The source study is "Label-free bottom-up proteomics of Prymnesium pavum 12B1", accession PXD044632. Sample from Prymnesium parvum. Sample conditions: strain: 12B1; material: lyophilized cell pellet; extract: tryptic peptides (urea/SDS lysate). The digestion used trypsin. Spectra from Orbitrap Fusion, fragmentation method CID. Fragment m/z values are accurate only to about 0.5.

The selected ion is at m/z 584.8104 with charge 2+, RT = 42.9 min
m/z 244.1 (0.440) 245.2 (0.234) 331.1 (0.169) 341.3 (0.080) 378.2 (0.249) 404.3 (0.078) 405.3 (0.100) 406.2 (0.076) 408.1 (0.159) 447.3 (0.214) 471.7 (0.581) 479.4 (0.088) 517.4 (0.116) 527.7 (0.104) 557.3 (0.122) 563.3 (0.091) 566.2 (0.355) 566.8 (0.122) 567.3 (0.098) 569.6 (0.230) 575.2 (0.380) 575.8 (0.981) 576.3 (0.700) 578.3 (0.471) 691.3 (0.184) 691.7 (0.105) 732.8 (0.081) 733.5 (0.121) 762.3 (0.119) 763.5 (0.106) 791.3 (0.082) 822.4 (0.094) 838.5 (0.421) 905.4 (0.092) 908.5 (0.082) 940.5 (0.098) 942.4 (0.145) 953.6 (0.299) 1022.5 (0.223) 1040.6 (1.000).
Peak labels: [(1040.6, "y(10)+"), (575.8, "prec-H2O++"), (578.3, "y(6)+"), (838.5, "y(8)+"), (953.6, "y(9)+"), (378.2, "y(4)+"), (1022.5, "b(10)+"), (691.3, "y(7)+"), (331.1, "b(3)+"), (563.3, "a(5)+"), (791.3, "b(7)+")]
Peptide call: KSDFISISGSK (very strong)
PTMs: none
Precursor error: -6.2 ppm
Cleavages seen: 7 of 10
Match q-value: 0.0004
Protein: Inorganic diphosphatase (AB1Y20_015178, A0AB34JZM8)
Neutral mass: 1167.606 Da